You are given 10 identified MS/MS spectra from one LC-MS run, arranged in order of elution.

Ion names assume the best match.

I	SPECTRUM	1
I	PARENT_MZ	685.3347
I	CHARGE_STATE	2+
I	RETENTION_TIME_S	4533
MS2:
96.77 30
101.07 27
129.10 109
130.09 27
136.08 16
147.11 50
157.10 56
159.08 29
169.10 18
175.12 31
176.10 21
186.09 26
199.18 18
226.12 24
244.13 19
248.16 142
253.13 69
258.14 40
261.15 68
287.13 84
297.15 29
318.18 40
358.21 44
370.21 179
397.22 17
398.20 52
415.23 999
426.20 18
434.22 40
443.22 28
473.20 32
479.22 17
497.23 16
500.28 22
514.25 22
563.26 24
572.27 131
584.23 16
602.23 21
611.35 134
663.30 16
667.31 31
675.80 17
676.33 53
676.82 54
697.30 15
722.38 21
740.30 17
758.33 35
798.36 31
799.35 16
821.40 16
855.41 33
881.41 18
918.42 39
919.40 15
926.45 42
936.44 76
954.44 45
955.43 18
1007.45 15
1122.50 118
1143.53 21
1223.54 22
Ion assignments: 147.11 = y1 +K | 248.16 = y2 +T | 434.22 = y4 +AD | 799.35 = y7 +SYD | 500.28 = b4 | 936.44 = b8 | 1122.50 = b10 +AD | 1223.54 = b11 +T | 129.10 = y1-H2O | 130.09 = y1-NH3 | 918.42 = b8-H2O | 676.33 = p-H2O 2+ | 676.82 = p-NH3 2+ | 136.08 = imm(Y)
Proposed peptide: RTEIASYDADTK
How sure: 99%
Mass error: +2.0 ppm | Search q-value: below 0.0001 | Precursor neutral mass: 1368.655 Da | Order taken from the database: R1-I4, S6-D8, A9-D10

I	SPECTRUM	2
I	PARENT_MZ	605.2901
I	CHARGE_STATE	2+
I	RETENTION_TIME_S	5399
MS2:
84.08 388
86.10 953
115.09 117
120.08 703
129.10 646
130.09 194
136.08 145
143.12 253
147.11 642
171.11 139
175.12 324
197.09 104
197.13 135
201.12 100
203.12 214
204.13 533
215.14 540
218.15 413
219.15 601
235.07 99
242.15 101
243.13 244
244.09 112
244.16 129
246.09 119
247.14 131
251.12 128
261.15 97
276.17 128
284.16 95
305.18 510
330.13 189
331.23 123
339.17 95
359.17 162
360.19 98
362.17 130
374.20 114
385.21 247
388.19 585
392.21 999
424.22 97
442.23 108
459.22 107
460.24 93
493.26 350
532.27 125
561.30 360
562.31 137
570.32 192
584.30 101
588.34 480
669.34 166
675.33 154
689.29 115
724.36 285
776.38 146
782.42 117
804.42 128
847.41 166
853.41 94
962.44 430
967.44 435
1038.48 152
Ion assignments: 175.12 = y1 +R | 276.17 = y2 +T | 561.30 = y5 +GVE | 724.36 = y6 +Y | 853.41 = y7 +E | 967.44 = y8 +N | 243.13 = b2 +LE | 388.19 = y3-NH3 | 339.17 = b3-H2O | 215.14 = a2 | 86.10 = imm(L/I) | 136.08 = imm(Y)
Proposed peptide: LENEYGVETR
How sure: 99%
Mass error: -1.4 ppm | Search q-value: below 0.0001 | Precursor neutral mass: 1208.566 Da | Order taken from the database: L1-E2, G6-E8

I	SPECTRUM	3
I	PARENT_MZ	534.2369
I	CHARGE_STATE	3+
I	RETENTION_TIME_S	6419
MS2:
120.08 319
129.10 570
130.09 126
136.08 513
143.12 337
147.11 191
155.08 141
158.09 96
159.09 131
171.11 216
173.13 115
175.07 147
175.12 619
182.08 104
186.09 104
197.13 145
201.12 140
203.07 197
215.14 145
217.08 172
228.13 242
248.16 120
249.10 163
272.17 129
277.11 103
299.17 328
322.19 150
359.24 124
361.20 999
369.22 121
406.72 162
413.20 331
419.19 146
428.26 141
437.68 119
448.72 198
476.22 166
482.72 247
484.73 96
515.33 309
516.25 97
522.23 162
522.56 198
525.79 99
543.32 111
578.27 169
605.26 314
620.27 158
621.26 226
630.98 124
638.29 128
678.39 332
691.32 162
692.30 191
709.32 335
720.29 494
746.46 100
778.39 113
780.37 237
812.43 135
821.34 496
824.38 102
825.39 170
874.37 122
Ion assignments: 175.12 = y1 +R | 361.20 = y2 +W | 476.22 = y3 +D | 605.26 = y4 +E | 720.29 = y5 +D | 821.34 = y6 +T | 638.29 = b6 | 709.32 = b7 +A | 158.09 = y1-NH3 | 874.37 = y7-H2O | 437.68 = y7-H2O 2+ | 249.10 = b2-NH3 | 620.27 = b6-H2O | 621.26 = b6-NH3 | 691.32 = b7-H2O | 692.30 = b7-NH3 | 159.09 = imm(W)
Proposed peptide: QHGISDAATDEDWR
How sure: 99%
Mass error: -1.6 ppm | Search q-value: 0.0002 | Precursor neutral mass: 1599.689 Da | Order taken from the database: Q1-D6

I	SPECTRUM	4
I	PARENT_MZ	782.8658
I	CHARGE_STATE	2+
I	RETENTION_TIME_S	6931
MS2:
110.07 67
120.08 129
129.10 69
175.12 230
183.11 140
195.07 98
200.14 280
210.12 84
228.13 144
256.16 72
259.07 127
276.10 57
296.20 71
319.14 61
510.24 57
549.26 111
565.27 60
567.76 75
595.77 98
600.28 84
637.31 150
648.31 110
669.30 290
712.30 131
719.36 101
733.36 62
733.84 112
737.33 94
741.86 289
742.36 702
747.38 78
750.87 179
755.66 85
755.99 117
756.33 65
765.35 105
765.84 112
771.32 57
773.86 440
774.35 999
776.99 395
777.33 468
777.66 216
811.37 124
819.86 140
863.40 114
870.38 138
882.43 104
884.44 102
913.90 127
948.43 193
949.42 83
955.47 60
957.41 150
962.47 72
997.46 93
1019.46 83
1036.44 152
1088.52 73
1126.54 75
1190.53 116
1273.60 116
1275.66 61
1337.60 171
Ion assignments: 175.12 = y1 +R | 565.27 = y4 +NFE | 712.30 = y5 +M[Oxidation] | 811.37 = y6 +V | 948.43 = y7 +H | 1019.46 = y8 +A | 510.24 = y8 2+ | 1190.53 = y10 +GN | 595.77 = y10 2+ | 1337.60 = y11 +F | 669.30 = y11 2+ | 228.13 = b2 +QV | 648.31 = y5-CH4SO | 747.38 = y6-CH4SO | 884.44 = y7-CH4SO | 955.47 = y8-CH4SO | 1126.54 = y10-CH4SO | 1273.60 = y11-CH4SO | 637.31 = y11-CH4SO 2+ | 210.12 = b2-H2O | 600.28 = b6-NH3 | 737.33 = b7-NH3 | 200.14 = a2 | 750.87 = p-CH4SO 2+ | 773.86 = p-H2O 2+ | 774.35 = p-NH3 2+ | 319.14 = int. FGN | 110.07 = imm(H) | 120.08 = imm(F)
Proposed peptide: QVFGNAHVM[Oxidation]NFER
How sure: 99%
Mass error: -5.2 ppm | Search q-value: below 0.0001 | Precursor neutral mass: 1563.717 Da | Order taken from the database: Q1-V2, G4-N5, N10-E12

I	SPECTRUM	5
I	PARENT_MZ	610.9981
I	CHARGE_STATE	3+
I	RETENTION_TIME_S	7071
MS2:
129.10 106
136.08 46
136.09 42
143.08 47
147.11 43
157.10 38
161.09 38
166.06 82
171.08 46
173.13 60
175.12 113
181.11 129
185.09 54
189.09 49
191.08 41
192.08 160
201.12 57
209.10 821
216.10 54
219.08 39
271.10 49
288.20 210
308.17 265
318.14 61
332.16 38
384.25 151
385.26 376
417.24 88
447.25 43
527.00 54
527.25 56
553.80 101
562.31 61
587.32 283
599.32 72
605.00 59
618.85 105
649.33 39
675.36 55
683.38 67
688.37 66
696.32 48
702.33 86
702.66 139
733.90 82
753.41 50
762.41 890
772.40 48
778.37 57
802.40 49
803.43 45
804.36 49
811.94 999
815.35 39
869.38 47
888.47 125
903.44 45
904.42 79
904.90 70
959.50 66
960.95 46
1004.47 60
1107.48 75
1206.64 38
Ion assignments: 175.12 = y1 +R | 288.20 = y2 +I | 417.24 = y3 +E | 562.31 = y10 2+ | 618.85 = y11 2+ +I | 683.38 = y12 2+ +E | 733.90 = y13 2+ +T | 762.41 = y14 2+ +G | 811.94 = y15 2+ +V | 587.32 = y16 3+ +H | 209.10 = b2 +AH | 308.17 = b3 +V | 772.40 = b15 2+ | 553.80 = y10-NH3 2+ | 753.41 = y14-H2O 2+ | 803.43 = y15-NH3 2+ | 181.11 = a2 | 605.00 = p-H2O 3+ | 129.10 = int. VG-CO | 157.10 = int. VG
Proposed peptide: AHVGTEIGPIARPDEIR
How sure: 99%
Mass error: -1.3 ppm | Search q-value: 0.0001 | Precursor neutral mass: 1829.972 Da | Order taken from the database: G8-D14
Probable co-eluting peptide: M[Oxidation]AIDEINAAGGVEVDGKK/3 at m/z 611.64, with 147.11 = y1 | 219.08 = b2 | 332.16 = b3 | 447.25 = y4 | 675.36 = y6 | 888.47 = y9

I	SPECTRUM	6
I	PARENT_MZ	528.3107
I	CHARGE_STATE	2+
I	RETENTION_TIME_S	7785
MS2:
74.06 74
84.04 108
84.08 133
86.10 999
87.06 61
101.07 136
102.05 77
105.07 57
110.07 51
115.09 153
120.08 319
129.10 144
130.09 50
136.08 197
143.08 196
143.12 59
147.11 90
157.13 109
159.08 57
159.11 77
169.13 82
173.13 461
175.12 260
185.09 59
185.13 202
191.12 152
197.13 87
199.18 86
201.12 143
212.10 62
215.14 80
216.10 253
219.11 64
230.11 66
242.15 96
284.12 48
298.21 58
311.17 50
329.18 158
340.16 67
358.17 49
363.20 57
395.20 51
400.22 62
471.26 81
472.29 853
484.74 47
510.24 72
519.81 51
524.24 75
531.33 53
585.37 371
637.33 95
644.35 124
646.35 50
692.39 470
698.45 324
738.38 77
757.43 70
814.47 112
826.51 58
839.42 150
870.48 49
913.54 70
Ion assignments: 175.12 = y1 +R | 472.29 = y4 +PLS | 585.37 = y5 +I | 698.45 = y6 +L | 826.51 = y7 +Q | 913.54 = y8 +S | 143.08 = b2 +AA | 230.11 = b3 +S | 358.17 = b4 +Q | 471.26 = b5 +L | 212.10 = b3-H2O | 340.16 = b4-H2O | 115.09 = a2 | 311.17 = int. SQL-H2O | 329.18 = int. SQL | 84.04 = imm(Q-NH3) | 86.10 = imm(L/I) | 101.07 = imm(Q)
Proposed peptide: AASQLIPLSR
How sure: 99%
Mass error: -6.3 ppm | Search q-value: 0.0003 | Precursor neutral mass: 1054.607 Da | Order taken from the database: P7-S9
Probable co-eluting peptide: AFTTLEGYR/2 at m/z 529.27, with 219.11 = b2 | 395.20 = y3 | 524.24 = y4 | 637.33 = y5 | 738.38 = y6 | 839.42 = y7

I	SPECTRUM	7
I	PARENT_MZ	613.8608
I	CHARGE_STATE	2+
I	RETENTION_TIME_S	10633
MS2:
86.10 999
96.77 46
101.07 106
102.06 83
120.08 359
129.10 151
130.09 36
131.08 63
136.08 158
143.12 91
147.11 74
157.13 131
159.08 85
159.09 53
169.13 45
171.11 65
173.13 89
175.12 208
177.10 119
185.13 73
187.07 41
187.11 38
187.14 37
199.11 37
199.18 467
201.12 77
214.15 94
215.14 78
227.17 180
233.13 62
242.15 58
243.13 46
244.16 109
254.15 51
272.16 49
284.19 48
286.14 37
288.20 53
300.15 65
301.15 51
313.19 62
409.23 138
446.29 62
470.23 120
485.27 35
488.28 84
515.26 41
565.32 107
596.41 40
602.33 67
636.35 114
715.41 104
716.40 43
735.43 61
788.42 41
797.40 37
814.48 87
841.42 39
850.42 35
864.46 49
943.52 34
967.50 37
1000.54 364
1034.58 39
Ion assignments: 147.11 = y1 +K | 244.16 = y2 +P | 488.28 = y4 +PF | 602.33 = y5 +N | 715.41 = y6 +I | 814.48 = y7 +V | 943.52 = y8 +E | 1000.54 = y9 +G | 227.17 = b2 +LL | 284.19 = b3 +G | 129.10 = y1-H2O | 130.09 = y1-NH3 | 199.18 = a2 | 143.12 = int. LG-CO | 159.08 = int. GE-CO | 171.11 = int. LG | 187.07 = int. GE | 286.14 = int. GEV | 300.15 = int. LGE | 86.10 = imm(L/I) | 102.06 = imm(E) | 120.08 = imm(F)
Proposed peptide: LLGEVINPFPK
How sure: 99%
Mass error: -0.0 ppm | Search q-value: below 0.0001 | Precursor neutral mass: 1225.707 Da | Order taken from the database: P8-F9

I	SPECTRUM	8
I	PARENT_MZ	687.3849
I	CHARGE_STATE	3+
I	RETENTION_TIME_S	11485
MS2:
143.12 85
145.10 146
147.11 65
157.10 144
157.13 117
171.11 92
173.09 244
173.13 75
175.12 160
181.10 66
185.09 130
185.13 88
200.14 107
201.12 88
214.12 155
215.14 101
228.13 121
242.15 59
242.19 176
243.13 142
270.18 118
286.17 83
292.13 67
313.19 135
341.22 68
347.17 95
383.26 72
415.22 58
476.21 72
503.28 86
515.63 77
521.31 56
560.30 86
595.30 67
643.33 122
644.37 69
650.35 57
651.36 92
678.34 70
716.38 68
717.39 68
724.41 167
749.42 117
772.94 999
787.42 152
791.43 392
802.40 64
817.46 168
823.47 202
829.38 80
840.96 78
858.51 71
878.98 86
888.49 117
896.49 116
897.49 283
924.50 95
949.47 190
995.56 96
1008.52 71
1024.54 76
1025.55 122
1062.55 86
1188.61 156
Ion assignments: 175.12 = y1 +R | 644.37 = y6 | 858.51 = y8 +TL | 995.56 = y9 +H | 724.41 = y13 2+ | 772.94 = y14 2+ +P | 173.09 = b2 +TA | 286.17 = b3 +L | 415.22 = b4 +E | 878.98 = y16-H2O 2+ | 643.33 = b12-H2O 2+ | 145.10 = a2 | 242.15 = int. LGA
Proposed peptide: TALETPPLEIHTLGAEVLR
How sure: 99%
Mass error: +0.7 ppm | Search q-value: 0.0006 | Precursor neutral mass: 2059.133 Da | Order taken from the database: T1-A2, P7-I10, T12-L13, G14-L18

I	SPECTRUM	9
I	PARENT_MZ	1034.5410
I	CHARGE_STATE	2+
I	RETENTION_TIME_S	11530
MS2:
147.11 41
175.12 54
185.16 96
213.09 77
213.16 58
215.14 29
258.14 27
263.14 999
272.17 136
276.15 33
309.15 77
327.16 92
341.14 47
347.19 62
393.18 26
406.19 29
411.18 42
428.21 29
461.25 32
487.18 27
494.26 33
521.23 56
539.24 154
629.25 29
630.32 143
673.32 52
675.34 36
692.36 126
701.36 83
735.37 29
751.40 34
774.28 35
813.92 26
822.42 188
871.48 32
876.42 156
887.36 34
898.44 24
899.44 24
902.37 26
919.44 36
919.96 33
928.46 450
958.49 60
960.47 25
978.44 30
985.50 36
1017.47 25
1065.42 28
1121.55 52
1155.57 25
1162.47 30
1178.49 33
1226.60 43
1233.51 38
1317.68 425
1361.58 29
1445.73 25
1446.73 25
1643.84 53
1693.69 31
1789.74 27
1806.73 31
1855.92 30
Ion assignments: 147.11 = y1 +K | 276.15 = y2 +E | 347.19 = y3 +A | 630.32 = y5 +PW | 701.36 = y6 +A | 958.49 = y9 +SAV | 1121.55 = y10 +Y | 1317.68 = y12 +PV | 1445.73 = y13 +Q | 1643.84 = y15 +PT | 822.42 = y15 2+ | 1855.92 = y17 +PD | 928.46 = y17 2+ | 213.16 = b2 +VI | 751.40 = b7 | 258.14 = y2-H2O | 813.92 = y15-NH3 2+ | 919.96 = y17-NH3 2+ | 185.16 = a2 | 309.15 = int. PTQ-H2O | 327.16 = int. PTQ | 411.18 = int. PDPT | 539.24 = int. PDPTQ | 1446.73 = y13 M+1
Proposed peptide: VIPDPTQPVYSAVAPWAEK
How sure: 99%
Mass error: -0.1 ppm | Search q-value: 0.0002 | Precursor neutral mass: 2067.067 Da | Order taken from the database: V1-I2, P3-D4, P5-T6, P8-V9, S11-V13, P15-W16
Probable co-eluting peptide: DNQEAAGSFGGQASDEEIPF/2 at m/z 1034.94, with 263.14 = y2 | 487.18 = b4 | 629.25 = b6 | 1162.47 = b12 | 1233.51 = b13 | 1806.73 = b18

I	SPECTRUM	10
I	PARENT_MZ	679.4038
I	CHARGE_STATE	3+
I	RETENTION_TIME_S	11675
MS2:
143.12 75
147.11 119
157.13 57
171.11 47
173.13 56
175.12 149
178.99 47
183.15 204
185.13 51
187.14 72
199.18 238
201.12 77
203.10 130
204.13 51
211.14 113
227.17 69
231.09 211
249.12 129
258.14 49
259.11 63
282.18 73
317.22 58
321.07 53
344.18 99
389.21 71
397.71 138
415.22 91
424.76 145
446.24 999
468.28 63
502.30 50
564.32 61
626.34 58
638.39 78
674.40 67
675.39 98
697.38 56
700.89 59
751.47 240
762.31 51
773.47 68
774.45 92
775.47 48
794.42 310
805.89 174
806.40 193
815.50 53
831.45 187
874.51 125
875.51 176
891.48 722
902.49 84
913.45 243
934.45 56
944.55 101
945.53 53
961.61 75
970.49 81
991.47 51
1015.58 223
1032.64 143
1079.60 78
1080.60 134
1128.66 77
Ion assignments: 175.12 = y1 +R | 697.38 = y7 | 794.42 = y8 +P | 397.71 = y8 2+ | 891.48 = y9 +P | 446.24 = y9 2+ | 211.14 = b2 +LP | 751.47 = b8 | 961.61 = b10 +PL | 1032.64 = b11 +A | 183.15 = a2 | 143.12 = int. AV-CO | 157.13 = int. LA-CO | 171.11 = int. AV | 173.13 = int. LS-CO | 185.13 = int. LA | 201.12 = int. LS | 258.14 = int. SAV | 282.18 = int. APL
Proposed peptide: LPLSAVVAPLALPPASAGVHR
How sure: 99%
Mass error: -2.3 ppm | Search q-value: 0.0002 | Precursor neutral mass: 2035.190 Da | Order taken from the database: L1-P2, L3-A8, P9-L10, A15-H20

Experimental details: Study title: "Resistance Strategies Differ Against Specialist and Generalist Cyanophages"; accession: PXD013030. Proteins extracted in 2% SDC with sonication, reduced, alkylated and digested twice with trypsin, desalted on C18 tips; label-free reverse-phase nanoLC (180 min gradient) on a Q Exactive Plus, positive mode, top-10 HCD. The digestion used trypsin. Fragmentation | HCD.